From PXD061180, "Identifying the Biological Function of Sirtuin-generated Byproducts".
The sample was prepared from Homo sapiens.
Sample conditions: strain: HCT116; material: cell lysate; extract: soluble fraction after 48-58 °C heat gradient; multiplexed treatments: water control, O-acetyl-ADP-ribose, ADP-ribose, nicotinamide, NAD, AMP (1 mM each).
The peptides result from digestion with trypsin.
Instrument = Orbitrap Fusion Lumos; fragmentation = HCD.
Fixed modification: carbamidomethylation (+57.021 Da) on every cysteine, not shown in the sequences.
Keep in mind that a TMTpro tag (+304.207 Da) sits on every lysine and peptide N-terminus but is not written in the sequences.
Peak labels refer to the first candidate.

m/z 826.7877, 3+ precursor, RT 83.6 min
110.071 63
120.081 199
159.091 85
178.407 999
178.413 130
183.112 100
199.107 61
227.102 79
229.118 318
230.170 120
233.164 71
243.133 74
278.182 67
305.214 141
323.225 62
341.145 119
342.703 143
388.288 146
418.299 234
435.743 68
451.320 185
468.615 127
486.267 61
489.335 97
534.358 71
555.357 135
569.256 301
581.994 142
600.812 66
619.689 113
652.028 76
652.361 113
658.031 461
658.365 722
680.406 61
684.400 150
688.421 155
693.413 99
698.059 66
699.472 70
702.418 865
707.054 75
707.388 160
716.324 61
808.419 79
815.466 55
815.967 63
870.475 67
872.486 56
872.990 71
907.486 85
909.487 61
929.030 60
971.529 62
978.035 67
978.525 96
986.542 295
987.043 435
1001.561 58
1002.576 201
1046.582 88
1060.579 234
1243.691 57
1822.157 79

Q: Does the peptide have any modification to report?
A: Nope.

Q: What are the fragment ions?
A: 418.299 b1, 555.357 b2, 278.182 b2++, 684.400 b3, 342.703 b3++, 870.475 b4, 435.743 b4++, 971.529 b5, 486.267 b5++, 702.418 b6++, 815.466 b8++, 872.486 b9++, 929.030 b10++, 986.542 b11++, 229.118 y2-H2O, 693.413 b6-H2O++, 978.035 b11-NH3++, 341.145 internal PEN, 569.256 internal PENLD, 716.324 internal PENLDF, 110.071 imm(H), 120.081 imm(F), 159.091 imm(W), 305.214 cleaved tag, 815.967 b8++ isotope, 872.990 b9++ isotope, 987.043 b11++ isotope

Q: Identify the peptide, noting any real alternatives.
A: {"LHEWTKPENLDFIEV": "secure"}

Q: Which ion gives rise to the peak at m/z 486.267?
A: m/z 486.267 represents b5++, namely the first 5 residues (LHEWT), charge 2+.

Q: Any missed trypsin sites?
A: Zero.

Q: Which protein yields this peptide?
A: Leukocyte elastase inhibitor (SERPINB1, P30740), residues 255 to 269.